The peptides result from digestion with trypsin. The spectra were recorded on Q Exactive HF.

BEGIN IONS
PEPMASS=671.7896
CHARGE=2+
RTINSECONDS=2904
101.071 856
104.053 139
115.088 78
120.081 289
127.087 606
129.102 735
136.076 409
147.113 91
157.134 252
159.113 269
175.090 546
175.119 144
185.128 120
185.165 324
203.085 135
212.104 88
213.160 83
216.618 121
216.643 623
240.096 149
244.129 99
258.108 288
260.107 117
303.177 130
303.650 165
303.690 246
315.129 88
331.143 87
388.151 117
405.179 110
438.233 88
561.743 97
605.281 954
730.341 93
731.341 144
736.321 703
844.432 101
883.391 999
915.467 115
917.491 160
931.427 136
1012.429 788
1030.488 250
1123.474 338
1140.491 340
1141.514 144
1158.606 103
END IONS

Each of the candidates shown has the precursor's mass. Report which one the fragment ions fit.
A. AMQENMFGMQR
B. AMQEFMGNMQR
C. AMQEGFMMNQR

AMQEFMGNMQR, listed as B.

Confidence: 0.99
Peak annotations: 101.071 = immonium Q, 104.053 = immonium M, 120.081 = immonium F, 175.090 = a2, 175.119 = y1, 203.085 = b2, 240.096 = internal-QE-H2O, 258.108 = internal-QE, 260.107 = internal-MQ, 303.177 = y2, 331.143 = b3, 405.179 = internal-QEF, 561.743 = y9-H2O 2+, 605.281 = y5, 736.321 = y6, 883.391 = y7, 1012.429 = y8, 1123.474 = y9-NH3, 1140.491 = y9